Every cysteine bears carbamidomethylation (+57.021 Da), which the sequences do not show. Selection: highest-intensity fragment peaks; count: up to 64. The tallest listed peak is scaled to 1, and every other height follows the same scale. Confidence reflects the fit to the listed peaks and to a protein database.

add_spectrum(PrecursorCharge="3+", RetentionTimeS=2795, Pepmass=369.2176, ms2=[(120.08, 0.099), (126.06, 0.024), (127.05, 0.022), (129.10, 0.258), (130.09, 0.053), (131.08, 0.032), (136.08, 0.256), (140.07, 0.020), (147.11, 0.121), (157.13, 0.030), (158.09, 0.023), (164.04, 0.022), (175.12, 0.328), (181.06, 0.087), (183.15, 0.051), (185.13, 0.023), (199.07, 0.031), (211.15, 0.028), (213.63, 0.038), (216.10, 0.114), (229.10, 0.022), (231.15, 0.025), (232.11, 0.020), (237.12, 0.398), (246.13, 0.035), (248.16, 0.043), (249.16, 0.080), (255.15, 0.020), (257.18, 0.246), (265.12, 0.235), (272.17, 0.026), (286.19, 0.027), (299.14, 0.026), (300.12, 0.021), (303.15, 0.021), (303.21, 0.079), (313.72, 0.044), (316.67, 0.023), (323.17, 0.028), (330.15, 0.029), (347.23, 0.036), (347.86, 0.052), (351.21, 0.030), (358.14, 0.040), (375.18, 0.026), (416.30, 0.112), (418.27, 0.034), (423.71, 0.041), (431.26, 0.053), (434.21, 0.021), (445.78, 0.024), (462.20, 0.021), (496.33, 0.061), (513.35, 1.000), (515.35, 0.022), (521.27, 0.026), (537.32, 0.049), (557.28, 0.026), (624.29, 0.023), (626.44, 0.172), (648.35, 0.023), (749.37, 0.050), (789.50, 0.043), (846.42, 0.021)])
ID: SQTYIPLKR (confidence 99%)
Modified residues: none
Chemical formula: C50H84N14O14
Calculated monoisotopic mass: 1104.6291 Da
Mass error: +1.6 ppm
Explained intensity: 65%
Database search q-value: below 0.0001
Protein match: PABS domain-containing protein (A0A8R1WG68)
Organism: Bombyx mori
Precursor neutral mass: 1104.631 Da
Residues the ladder does not order: S1-Q2
Ions assigned:
ion	m/z
imm Y	136.08
y1-NH3	158.09
y1	175.12
IP-CO internal	183.15
b2-NH3	199.07
IP internal	211.15
b2	216.10
TY-CO internal	237.12
y4++	257.18
TY internal	265.12
y2-NH3	286.19
b3-H2O	299.14
b3-NH3	300.12
y2	303.21
y5++	313.72
y3	416.30
y7++	445.78
b4-H2O	462.20
y4-NH3	496.33
y4	513.35
y5	626.44
y6	789.50

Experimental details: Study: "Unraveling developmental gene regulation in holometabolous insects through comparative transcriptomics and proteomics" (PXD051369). Sample from Bombyx mori. The peptides come from proteins digested with trypsin. How were the spectra acquired? On Orbitrap Exploris 480, using HCD.